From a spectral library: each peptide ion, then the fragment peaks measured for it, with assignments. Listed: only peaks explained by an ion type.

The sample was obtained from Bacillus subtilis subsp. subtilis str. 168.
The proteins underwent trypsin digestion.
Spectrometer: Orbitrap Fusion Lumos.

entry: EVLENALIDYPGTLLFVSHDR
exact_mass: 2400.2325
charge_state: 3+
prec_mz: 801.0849
#m/z, Relative, assignment
201.123, 68, a2
229.118, 70, b2
299.171, 29, NAL internal
324.192, 26, b3-H2O
342.202, 26, b3
357.177, 22, LEN internal
428.214, 29, LENA internal
535.293, 23, y9-H2O²⁺
613.304, 31, y5
621.336, 48, y11²⁺
621.836, 61, y11²⁺ M+1
638.314, 30, b6-H2O
656.323, 21, b6
702.869, 33, y12²⁺
751.871, 23, y13-NH3²⁺
760.379, 100, y6
816.923, 73, y14²⁺
817.424, 81, y14²⁺ M+1
873.461, 71, y7
908.985, 33, y16²⁺
966.005, 47, y17²⁺
966.505, 85, y17²⁺ M+1
1087.066, 27, y19²⁺
1241.664, 86, y11
1519.759, 21, y13
1520.753, 22, y13 M+1
END
Match probability: 99%

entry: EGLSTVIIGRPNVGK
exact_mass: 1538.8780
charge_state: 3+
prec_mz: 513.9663
#m/z, Relative, assignment
129.102, 7, y1-H2O
169.061, 13, b2-H2O
173.128, 11, LS-CO internal
183.113, 4, LS-H2O internal
185.165, 6, VI-CO internal
187.071, 12, b2
201.123, 8, LS internal
204.134, 7, y2
213.160, 5, VI internal
270.145, 9, STV-H2O internal
282.145, 11, b3-H2O
288.155, 3, STV internal
364.214, 22, y7²⁺
369.177, 17, b4-H2O
401.239, 5, LSTV internal
420.756, 31, y8²⁺
451.946, 9, y13³⁺
470.223, 3, b5-H2O
477.298, 96, y9²⁺
507.963, 18, p-H2O³⁺
508.298, 19, p-H2O³⁺ M+1
526.833, 100, y10²⁺
569.294, 6, b6-H2O
577.357, 73, y11²⁺
611.868, 13, y12-H2O²⁺
620.873, 89, y12²⁺
621.374, 93, y12²⁺ M+1
677.415, 14, y13²⁺
677.916, 14, y13²⁺ M+1
682.378, 8, b7-H2O
705.926, 10, y14²⁺
727.421, 23, y7
840.505, 23, y8
953.591, 11, y9
END
Match probability: 99%